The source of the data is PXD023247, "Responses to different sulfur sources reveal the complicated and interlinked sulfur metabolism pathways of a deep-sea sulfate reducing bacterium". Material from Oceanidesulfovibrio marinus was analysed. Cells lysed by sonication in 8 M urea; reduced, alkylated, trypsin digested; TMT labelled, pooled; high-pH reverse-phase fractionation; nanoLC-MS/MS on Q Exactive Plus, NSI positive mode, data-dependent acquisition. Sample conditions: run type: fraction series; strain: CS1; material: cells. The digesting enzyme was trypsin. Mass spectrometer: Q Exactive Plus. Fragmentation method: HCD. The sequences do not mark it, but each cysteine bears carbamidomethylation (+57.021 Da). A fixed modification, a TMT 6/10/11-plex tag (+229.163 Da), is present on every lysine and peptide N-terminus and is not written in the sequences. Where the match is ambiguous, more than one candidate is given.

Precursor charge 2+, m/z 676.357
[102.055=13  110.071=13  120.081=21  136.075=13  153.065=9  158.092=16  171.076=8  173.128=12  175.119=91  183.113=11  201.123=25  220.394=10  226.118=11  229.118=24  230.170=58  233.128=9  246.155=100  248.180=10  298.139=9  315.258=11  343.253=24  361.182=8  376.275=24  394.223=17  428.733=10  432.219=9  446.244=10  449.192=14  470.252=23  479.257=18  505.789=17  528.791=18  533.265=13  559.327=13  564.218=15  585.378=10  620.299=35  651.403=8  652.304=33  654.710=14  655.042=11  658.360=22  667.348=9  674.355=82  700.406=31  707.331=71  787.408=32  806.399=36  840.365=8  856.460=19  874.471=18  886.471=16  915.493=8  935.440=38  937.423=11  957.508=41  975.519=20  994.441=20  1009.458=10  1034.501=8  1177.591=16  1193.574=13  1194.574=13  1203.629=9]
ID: LLEDTNFDR
Match confidence: 98%
Modified residues: only the fixed ones; Elemental formula: C56[13C]4H95N14[15N]O20; Backbone bonds with an ion: 5 of 8; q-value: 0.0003; From protein: Threonine synthase (thrC, A0A6P1ZHD2); Location: 29-37; Taxon: Oceanidesulfovibrio marinus; Observed mass: 1350.699 Da; Cleavage: one end was not made by the enzyme; Residues whose order the peaks leave open: L2-E3, T5-N6, F7-D8
Ions assigned: 175.119 is y1 | 652.304 is y5 | 1009.458 is y8 | 343.253 is b1 | 585.378 is b3 | 700.406 is b4 | 915.493 is b6 | 1177.591 is b8 | 158.092 is y1-NH3 | 315.258 is a1 | 667.348 is precursor-H2O++ | 102.055 is Imm-E | 120.081 is Imm-F | 230.170 is intact tag